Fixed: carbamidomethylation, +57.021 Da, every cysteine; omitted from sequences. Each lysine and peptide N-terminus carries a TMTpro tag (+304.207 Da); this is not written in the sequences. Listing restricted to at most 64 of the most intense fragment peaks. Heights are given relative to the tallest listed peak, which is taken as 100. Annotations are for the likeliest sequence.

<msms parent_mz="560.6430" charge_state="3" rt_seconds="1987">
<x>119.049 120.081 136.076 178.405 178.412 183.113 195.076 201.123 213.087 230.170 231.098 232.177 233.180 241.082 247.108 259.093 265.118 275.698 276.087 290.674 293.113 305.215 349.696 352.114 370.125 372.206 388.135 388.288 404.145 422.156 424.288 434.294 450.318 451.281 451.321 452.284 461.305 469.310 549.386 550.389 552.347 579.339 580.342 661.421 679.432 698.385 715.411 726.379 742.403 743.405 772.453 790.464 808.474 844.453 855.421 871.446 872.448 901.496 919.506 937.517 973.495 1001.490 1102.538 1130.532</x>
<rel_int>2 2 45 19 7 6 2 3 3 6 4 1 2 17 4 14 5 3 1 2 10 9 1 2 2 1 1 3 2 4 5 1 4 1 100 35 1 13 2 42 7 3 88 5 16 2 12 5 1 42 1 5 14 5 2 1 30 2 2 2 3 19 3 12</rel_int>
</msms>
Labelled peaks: 451.321 (y1 +K), 550.389 (y2 +V), 275.698 (y2^2), 679.432 (y3 +E), 808.474 (y4 +E), 937.517 (y5 +E), 452.284 (b1 +F), 580.342 (b2 +Q), 743.405 (b3 +Y), 872.448 (b4 +E), 1001.490 (b5 +E), 1130.532 (b6 +E), 434.294 (y1-17), 661.421 (y3-18), 790.464 (y4-18), 919.506 (y5-18), 726.379 (b3-17), 855.421 (b4-17), 424.288 (a1), 552.347 (a2), 715.411 (a3), 844.453 (a4), 973.495 (a5), 1102.538 (a6), 231.098 (internal EE-28), 241.082 (internal EE-18), 259.093 (internal EE), 265.118 (internal YE-28), 293.113 (internal YE), 370.125 (internal EEE-18), 388.135 (internal EEE), 404.145 (internal YEE-18), 422.156 (internal YEE), 120.081 (F immonium), 136.076 (Y immonium), 305.215 (intact tag)
Putative peptide: FQYEEEVK [near certain, 99%]
PTMs: only the fixed ones
Chemical formula: C65[13C]14H120N12[15N]4O23
Error: +0.5 ppm
Matched intensity: 85%
Bond coverage: 7 of 7
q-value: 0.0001
Protein match: Crooked neck-like protein 1 (CRNKL1, Q9BZJ0)
Protein positions: 478-485
Observed mass: 1678.907 Da
Residues the ladder does not order: none

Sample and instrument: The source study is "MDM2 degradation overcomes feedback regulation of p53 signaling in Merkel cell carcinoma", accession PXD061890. Sample species: Homo sapiens. The sample was digested using trypsin. Tandem mass spectra were obtained on Orbitrap Fusion Lumos by means of HCD fragmentation.